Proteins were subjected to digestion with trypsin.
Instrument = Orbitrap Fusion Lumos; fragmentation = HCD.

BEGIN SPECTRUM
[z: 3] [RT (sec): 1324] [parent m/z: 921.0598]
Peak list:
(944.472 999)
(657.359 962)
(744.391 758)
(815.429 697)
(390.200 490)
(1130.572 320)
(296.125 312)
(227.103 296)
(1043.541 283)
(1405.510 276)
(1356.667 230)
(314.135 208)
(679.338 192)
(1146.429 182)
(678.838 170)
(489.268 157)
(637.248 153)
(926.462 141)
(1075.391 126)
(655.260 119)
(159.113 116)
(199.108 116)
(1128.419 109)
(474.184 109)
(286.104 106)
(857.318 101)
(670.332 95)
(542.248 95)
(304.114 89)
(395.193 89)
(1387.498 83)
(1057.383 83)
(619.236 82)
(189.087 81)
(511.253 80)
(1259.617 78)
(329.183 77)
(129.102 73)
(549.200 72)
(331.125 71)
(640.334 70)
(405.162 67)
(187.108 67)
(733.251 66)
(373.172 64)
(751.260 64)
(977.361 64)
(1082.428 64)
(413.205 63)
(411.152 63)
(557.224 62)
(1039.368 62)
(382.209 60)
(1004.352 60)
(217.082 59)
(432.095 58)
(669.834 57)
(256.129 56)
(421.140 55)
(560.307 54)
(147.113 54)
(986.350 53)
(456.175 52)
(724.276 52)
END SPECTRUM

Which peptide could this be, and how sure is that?
TSDTSYSDM[Oxidation]AAGSDPESVEASPAVNEK - firm

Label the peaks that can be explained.
y1-H2O: 129.102
y1: 147.113
int SV-CO: 159.113
int SV: 187.108
b2: 189.087
int PE-CO: 199.108
int DT: 217.082
int PE: 227.103
int ASP: 256.129
b3-H2O: 286.104
int PES-H2O: 296.125
b3: 304.114
int PES: 314.135
y6++: 329.183
int AGSD: 331.125
y3-NH3: 373.172
int PAVN: 382.209
y3: 390.200
b4: 405.162
int PESV: 413.205
int SDM[Oxidation]A: 421.140
b5-H2O: 474.184
y4: 489.268
int PAVNE: 511.253
int PESVE: 542.248
y5: 560.307
b6-H2O: 637.248
y6-NH3: 640.334
b6: 655.260
y6: 657.359
y13-H2O++: 669.834
y13++: 678.838
y13++ iso1: 679.338
b7-H2O: 724.276
y7: 744.391
y8: 815.429
b8: 857.318
y9-H2O: 926.462
y9: 944.472
b9-H2O: 986.350
b9: 1004.352
y10: 1043.541
b10-H2O: 1057.383
b10: 1075.391
b11-CH4SO: 1082.428
b11-H2O: 1128.419
y11: 1130.572
b11: 1146.429
y12: 1259.617
y13: 1356.667
b14-H2O: 1387.498
b14: 1405.510